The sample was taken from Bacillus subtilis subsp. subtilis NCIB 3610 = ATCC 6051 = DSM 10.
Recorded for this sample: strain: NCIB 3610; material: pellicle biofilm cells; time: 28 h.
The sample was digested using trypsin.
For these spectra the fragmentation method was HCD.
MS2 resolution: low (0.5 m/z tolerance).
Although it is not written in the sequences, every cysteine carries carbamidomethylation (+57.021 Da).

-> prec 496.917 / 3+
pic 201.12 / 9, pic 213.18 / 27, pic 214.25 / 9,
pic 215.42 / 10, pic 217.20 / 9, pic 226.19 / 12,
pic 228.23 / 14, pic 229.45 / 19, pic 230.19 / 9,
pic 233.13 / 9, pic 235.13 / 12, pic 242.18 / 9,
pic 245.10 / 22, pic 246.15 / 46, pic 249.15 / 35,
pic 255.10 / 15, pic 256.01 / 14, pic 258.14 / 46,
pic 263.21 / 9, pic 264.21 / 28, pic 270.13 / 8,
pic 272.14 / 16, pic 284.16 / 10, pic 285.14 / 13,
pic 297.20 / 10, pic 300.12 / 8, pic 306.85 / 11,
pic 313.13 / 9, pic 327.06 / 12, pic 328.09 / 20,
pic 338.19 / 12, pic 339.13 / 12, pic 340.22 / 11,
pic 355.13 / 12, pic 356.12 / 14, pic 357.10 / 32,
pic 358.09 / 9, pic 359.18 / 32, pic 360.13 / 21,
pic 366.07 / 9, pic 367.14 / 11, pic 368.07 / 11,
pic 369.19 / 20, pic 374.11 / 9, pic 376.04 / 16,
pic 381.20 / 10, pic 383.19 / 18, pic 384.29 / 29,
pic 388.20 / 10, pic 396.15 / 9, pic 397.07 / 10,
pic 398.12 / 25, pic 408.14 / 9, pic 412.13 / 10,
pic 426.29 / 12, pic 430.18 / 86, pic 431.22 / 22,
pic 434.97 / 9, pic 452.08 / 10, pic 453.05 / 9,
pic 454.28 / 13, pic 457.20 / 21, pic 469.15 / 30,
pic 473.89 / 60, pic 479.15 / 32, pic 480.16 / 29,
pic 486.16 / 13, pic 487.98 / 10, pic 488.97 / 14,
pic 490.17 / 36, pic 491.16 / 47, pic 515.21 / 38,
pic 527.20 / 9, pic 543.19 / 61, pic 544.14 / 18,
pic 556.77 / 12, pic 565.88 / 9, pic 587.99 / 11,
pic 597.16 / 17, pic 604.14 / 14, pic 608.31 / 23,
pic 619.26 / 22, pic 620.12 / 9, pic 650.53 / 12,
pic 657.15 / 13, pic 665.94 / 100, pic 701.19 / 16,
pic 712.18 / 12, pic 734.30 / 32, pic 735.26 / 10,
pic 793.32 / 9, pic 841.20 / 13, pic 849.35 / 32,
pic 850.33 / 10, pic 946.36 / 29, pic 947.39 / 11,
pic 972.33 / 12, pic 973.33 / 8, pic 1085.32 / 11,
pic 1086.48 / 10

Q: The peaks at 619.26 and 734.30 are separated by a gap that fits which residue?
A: The gap is 115.04, which matches aspartate (D), residue mass 115.03.

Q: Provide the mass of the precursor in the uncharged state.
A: The expression (m/z − 1.00728) × 3 evaluates to 1487.729 Da.

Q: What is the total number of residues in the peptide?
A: Its length is 13 residues.

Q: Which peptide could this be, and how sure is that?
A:
- GTDRIPDDEMLVK [very strong]

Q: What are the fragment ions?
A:
ion	m/z
y2	246.15
b5^2	272.14
y3	359.18
b4-18	412.13
b4	430.18
b4 M+1	431.22
y8^2	473.89
y4	490.17
a5	515.21
b5	543.19
b5 M+1	544.14
b10^2	565.88
y10^2	608.31
y5	619.26
y5 M+1	620.12
y11^2	665.94
y6	734.30
y6 M+1	735.26
y7	849.35
y7 M+1	850.33
y8	946.36
y8 M+1	947.39

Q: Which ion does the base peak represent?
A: m/z 665.94 represents y11^2, namely the last 11 residues (DRIPDDEMLVK), charge 2+.

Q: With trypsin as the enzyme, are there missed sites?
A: The count is 1, after R4.